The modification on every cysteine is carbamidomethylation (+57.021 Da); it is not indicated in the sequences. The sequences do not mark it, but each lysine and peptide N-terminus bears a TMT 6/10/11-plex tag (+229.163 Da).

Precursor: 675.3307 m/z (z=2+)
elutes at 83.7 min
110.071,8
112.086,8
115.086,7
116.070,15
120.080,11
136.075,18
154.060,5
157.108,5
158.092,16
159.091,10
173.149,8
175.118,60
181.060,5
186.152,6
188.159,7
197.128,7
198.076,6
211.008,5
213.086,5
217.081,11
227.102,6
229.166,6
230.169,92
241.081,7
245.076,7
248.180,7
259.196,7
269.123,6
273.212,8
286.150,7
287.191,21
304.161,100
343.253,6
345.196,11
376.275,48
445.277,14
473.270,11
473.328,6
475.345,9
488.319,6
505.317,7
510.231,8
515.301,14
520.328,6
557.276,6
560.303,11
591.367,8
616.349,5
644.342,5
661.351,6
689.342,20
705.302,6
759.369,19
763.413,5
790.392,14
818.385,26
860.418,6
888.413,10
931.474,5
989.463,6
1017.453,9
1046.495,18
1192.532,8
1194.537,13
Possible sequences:
- GWSEELDER 99%
Precursor error: +0.5 ppm
Backbone bonds with an ion: 8 of 8
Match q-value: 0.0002
From protein: Rho GTPase-activating protein 12 (ARHGAP12, Q8IWW6)
Location: 342-350
Protein's organism: Homo sapiens
Precursor neutral mass: 1348.647 Da
Order not fixed by the main ion series: none
Assignments:
imm. R-NH3 112.086
y1-H2O 157.108
y1-NH3 158.092
imm. W 159.091
y1 175.118
whole tag 230.169
a1 259.196
y2-H2O 286.150
b1 287.191
y2 304.161
a2 445.277
b2 473.270
b3 560.303
a4 661.351
b4 689.342
a5 790.392
b5 818.385
b6 931.474
b7 1046.495

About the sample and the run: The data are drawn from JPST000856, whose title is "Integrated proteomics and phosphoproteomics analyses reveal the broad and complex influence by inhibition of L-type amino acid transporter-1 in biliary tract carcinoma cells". Sampled organism(s): Homo sapiens. Sample conditions: strain: KKU-055; material: biliary tract cancer cells; extract: whole proteome. enzyme=trypsin. MS instrument: Q Exactive.